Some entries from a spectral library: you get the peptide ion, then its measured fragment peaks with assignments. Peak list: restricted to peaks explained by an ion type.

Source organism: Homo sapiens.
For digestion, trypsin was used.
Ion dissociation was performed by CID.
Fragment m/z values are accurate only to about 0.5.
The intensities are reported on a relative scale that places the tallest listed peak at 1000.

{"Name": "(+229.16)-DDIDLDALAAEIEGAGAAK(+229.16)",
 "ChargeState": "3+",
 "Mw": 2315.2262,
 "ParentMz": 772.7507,
 "mz": [376.22, 377.20, 429.15, 447.29, 448.20, 518.24, 529.16, 557.21, 575.23, 586.32, 621.74, 646.33, 686.19, 703.20, 704.23, 743.26, 758.45, 807.67, 832.29, 836.27, 871.72, 900.35, 935.93, 971.48, 1100.62, 1171.42, 1242.50, 1243.51],
 "y": [740, 127, 60, 621, 174, 222, 89, 55, 491, 131, 78, 95, 135, 261, 113, 385, 51, 161, 75, 410, 750, 571, 1000, 693, 98, 54, 58, 57],
 "ion": ["y1+", "y1+ isotope", "y2-H2O+", "y2+", "y2+ isotope", "y3+", "y9-NH3++ or y9-H2O++", "y4-H2O+", "y4+", "b9++", "b10++", "y5+", "b11++", "y6+", "y6+ isotope", "b12++", "y14++", "b13++", "y7+", "b14++", "b15++", "b16++", "b17++", "b18++", "b8+", "b9+", "b10+", "b10+ isotope"]}
Certainty: 0.99